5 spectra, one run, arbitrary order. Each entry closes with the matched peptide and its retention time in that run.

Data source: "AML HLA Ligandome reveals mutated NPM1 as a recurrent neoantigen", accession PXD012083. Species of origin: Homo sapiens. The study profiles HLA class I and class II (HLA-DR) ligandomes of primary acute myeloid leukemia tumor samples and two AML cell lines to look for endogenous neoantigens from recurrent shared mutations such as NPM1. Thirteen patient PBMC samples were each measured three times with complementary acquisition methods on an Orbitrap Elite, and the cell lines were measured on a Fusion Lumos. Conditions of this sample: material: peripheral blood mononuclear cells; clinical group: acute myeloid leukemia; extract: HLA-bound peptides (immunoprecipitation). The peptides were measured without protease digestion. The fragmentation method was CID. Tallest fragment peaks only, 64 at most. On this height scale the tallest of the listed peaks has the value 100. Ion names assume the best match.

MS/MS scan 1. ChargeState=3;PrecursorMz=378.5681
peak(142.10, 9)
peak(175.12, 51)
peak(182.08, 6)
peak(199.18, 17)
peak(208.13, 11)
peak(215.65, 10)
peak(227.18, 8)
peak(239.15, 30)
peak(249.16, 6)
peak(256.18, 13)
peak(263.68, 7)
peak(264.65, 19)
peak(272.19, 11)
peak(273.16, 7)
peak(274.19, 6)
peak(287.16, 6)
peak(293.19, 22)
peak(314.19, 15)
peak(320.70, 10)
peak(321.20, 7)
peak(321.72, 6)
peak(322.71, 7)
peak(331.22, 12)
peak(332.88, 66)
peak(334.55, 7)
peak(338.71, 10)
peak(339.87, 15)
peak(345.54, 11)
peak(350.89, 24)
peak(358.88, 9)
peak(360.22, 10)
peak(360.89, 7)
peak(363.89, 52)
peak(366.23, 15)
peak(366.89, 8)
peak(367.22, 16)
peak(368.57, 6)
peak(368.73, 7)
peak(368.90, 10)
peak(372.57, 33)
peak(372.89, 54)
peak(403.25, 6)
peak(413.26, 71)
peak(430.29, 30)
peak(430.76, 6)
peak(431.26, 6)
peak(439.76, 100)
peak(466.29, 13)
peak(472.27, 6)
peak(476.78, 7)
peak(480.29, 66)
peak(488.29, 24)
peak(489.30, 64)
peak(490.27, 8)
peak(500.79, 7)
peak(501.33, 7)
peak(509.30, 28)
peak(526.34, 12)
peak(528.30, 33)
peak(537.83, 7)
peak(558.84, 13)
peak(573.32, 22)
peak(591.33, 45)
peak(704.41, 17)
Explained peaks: y1+ +R at 175.12; y2+ +R at 331.22; y3+ +V at 430.29; y3++ at 215.65; y4++ +I at 272.19; y5++ +T at 322.71; y6++ +S at 366.23; y7++ +F at 439.76; y8+++ +R at 345.54; b2+ +VR at 256.18; b3+ +F at 403.25; b4+ +S at 490.27; b5+ +T at 591.33; b6+ +I at 704.41; b8++ +VR at 480.29; y2-NH3+ at 314.19; y3-NH3+ at 413.26; y4-NH3+ at 526.34; y4-NH3++ at 263.68; y7-H2O++ at 430.76; y7-NH3++ at 431.26; y8-NH3++ at 509.30; b2-NH3+ at 239.15; b4-H2O+ at 472.27; b5-H2O+ at 573.32; b5-H2O++ at 287.16; p-H2O+++ at 372.57; p-NH3+++ at 372.89
Putative peptide: VRFSTIVRR
Conf.: secure, 99%
tR = 52.5 min

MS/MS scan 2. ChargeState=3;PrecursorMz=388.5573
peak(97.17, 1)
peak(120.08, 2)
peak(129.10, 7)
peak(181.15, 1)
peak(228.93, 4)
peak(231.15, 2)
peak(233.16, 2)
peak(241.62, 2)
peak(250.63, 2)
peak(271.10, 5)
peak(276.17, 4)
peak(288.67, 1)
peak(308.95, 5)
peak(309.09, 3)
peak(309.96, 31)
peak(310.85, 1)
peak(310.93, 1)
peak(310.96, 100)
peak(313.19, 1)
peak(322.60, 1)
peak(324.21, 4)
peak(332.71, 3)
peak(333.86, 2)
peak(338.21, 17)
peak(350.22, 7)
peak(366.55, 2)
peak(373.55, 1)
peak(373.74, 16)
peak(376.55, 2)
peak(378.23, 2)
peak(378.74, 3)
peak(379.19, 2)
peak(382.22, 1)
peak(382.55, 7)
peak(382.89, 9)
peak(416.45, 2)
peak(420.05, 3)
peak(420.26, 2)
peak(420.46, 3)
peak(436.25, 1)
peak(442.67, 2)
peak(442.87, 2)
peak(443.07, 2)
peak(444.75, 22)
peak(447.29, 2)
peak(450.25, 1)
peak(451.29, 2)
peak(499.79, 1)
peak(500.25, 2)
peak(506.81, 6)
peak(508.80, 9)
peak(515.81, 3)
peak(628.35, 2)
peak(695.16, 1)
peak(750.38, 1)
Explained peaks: y2+ +HD at 271.10; y4+ +TK at 500.25; y4++ at 250.63; y5+ +K at 628.35; y7++ +IF at 444.75; y8++ +K at 508.80; b2+ +FK at 276.17; b5++ +IFK at 332.71; b7++ +TK at 447.29; b8++ +H at 515.81; y4-H2O++ at 241.62; y8-H2O++ at 499.79; b8-H2O++ at 506.81; p-H2O+++ at 382.55; Imm-F at 120.08; p-H2O+++ isotope at 382.89
Putative peptide: FKIFKTKHD
Conf.: secure, 99%
tR = 36.1 min

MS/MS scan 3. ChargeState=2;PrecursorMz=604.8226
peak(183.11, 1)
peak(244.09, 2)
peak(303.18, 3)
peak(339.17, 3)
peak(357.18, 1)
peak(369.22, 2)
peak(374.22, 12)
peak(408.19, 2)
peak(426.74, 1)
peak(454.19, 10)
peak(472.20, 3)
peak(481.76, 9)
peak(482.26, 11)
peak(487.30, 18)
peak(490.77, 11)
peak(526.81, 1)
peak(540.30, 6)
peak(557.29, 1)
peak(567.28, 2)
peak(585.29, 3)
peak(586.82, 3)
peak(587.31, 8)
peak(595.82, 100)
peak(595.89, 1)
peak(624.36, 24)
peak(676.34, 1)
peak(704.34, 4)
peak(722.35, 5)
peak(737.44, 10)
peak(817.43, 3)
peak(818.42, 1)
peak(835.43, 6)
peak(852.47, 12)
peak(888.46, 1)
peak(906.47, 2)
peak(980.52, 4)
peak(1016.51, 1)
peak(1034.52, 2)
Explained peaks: y2+ +QR at 303.18; y3+ +A at 374.22; y4+ +L at 487.30; y5+ +H at 624.36; y6+ +L at 737.44; y6++ at 369.22; y7+ +D at 852.47; y7++ at 426.74; y8+ +Q at 980.52; y8++ at 490.77; y9++ +V at 540.30; b3+ +EVQ at 357.18; b4+ +D at 472.20; b5+ +L at 585.29; b6+ +H at 722.35; b7+ +L at 835.43; b8+ +A at 906.47; b9+ +Q at 1034.52; y8-H2O++ at 481.76; y8-NH3++ at 482.26; b3-H2O+ at 339.17; b4-H2O+ at 454.19; b5-H2O+ at 567.28; b6-H2O+ at 704.34; b8-H2O+ at 888.46; b9-H2O+ at 1016.51; a5+ at 557.29; p-H2O++ at 595.82; QD internal at 244.09
Putative peptide: EVQDLHLAQR
Conf.: secure, 99%
tR = 51.7 min

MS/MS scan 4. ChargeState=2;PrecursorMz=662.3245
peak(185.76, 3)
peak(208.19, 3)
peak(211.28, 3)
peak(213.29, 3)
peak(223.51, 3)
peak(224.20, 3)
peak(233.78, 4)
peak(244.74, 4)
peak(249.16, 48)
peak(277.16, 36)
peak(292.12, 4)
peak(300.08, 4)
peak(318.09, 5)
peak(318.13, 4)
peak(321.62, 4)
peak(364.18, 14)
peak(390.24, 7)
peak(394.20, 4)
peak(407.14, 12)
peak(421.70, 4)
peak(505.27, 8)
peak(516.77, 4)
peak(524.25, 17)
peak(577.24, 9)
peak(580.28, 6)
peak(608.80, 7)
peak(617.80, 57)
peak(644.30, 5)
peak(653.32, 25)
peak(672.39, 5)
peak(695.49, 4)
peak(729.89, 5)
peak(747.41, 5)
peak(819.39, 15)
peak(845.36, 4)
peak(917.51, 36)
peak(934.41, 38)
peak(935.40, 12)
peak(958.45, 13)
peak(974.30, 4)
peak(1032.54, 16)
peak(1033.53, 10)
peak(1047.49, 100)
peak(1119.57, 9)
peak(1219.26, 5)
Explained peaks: y3+ +SDA at 292.12; y4+ +D at 407.14; y6+ +GI at 577.24; y8+ +NK at 819.39; y9+ +D at 934.41; y10+ +I at 1047.49; y10++ at 524.25; b2+ +YI at 277.16; b3+ +I at 390.24; b4+ +D at 505.27; b6+ +NK at 747.41; b8+ +GI at 917.51; b9+ +D at 1032.54; b9++ at 516.77; b10+ +S at 1119.57; b11++ +D at 617.80; b7-NH3++ at 394.20; b11-H2O++ at 608.80; a2+ at 249.16; p-H2O++ at 653.32; DSD-H2O internal at 300.08; DSD internal at 318.09
Putative peptide: YIIDNKGIDSDA
Conf.: secure, 99%
tR = 79.7 min

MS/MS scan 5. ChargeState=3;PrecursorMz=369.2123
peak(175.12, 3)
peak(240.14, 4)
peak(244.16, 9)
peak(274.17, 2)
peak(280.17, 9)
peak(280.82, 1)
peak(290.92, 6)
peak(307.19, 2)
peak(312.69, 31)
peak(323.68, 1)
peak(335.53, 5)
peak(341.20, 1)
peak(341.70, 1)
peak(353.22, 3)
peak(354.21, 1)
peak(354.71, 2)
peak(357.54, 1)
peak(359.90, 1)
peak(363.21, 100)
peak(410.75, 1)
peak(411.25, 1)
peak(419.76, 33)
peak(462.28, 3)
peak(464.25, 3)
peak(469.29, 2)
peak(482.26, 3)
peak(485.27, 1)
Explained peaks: y1+ +R at 175.12; y4++ +GRV at 244.16; y5++ +H at 312.69; y6++ +T at 363.21; y7++ +L at 419.76; y7+++ at 280.17; y8++ +V at 469.29; b5+ at 482.26; y6-H2O++ at 354.21; y7-H2O++ at 410.75; y7-NH3++ at 411.25; b5-H2O+ at 464.25; a3+ at 240.14
Putative peptide: [Gln->pyro-Glu]-QGVLTHGRVR
Conf.: secure, 99%
tR = 42.1 min